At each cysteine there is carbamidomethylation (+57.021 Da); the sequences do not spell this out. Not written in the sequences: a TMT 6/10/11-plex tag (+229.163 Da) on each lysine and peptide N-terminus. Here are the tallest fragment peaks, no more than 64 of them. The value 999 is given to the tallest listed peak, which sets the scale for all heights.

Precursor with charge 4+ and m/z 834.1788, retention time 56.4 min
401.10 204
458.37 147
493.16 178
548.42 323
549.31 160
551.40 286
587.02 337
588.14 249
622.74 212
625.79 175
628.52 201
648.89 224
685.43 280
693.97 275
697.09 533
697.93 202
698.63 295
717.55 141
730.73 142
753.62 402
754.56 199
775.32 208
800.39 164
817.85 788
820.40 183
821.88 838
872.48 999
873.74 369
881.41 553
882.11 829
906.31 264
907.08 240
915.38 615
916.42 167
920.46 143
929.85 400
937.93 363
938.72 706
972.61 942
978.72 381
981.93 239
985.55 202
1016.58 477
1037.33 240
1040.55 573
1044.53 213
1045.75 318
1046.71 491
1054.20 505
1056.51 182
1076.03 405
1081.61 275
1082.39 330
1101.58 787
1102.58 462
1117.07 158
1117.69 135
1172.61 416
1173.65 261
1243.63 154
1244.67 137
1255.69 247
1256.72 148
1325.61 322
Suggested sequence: VEELGDLAQAHIQQLSEAAGEDDHFLIR (near certain, 99%)
Chemical formula: C142[13C]4H230N39[15N]O49
Monoisotopic mass: 3332.6840 Da
Intensity explained: 53%
Cleavages seen: 20 of 27
Protein: RAB7A-interacting MON1-CCZ1 complex subunit 1 (RIMOC1, A6NDU8)
Protein positions: 12-39
Protein's organism: Homo sapiens
Order not shown by the fragments: V1-D6, E21-D22
What each peak is:
  872.48 b(6)
  1101.58 y(9)
  915.38 y(7) or y(16)++
  881.41 b(14)++
  697.09 b(11)++
  1054.20 b(27)+++
  1016.58 b(26)+++
  1102.58 y(9) iso1
  1172.61 y(10)
  1076.03 y(19)++
  753.62 b(12)++
  978.72 b(25)+++
  937.93 b(15)++
  587.02 y(10)++
  548.42 y(4)
  1325.61 b(23)++
  551.40 y(9)++
  685.43 y(5)
  693.97 y(18)+++
  1081.61 b(18)++
  1173.65 y(10) iso1
  1255.69 b(10)
  981.93 b(16)++
  1044.53 y(8)
  985.55 b(7)
  628.52 b(10)++
  1056.51 b(8)
  800.39 y(6)
  1117.07 b(19)++
  1243.63 y(11)
  1256.72 b(10) iso1
  458.37 b(2) or y(7)++
  717.55 y(19)+++
  1244.67 y(11) iso1

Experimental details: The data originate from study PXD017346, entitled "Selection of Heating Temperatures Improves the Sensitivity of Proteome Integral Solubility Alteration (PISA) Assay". Taxon: Homo sapiens. Sample details: material: cell line lysate. Proteolytic enzyme: trypsin. The measurements used Orbitrap Fusion as the mass spectrometer and CID for fragmentation. Fragment masses are of low resolution, good to about 0.5 m/z.